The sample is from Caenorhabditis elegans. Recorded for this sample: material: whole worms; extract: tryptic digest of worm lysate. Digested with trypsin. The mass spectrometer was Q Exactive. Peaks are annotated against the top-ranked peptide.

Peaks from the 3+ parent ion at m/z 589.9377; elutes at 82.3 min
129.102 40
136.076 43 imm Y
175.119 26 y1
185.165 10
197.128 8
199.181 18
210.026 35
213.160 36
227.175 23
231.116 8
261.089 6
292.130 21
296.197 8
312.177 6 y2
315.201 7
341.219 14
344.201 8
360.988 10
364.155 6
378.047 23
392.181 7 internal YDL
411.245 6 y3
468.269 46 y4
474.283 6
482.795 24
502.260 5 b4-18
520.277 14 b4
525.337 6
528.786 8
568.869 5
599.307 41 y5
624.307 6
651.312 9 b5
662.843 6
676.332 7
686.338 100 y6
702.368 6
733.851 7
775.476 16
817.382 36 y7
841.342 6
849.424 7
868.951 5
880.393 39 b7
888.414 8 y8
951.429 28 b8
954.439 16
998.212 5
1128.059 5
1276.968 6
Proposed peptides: {"KYDLMNDAMSMGVHR": "99%"}
Mass error: +0.6 ppm | Matched intensity: 49% | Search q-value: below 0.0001 | Protein match: 2-methoxy-6-polyprenyl-1,4-benzoquinol methylase, mitochondrial (coq-5, P34666) | Neutral mass: 1766.791 Da | Order taken from the database: K1-L4, N6-D7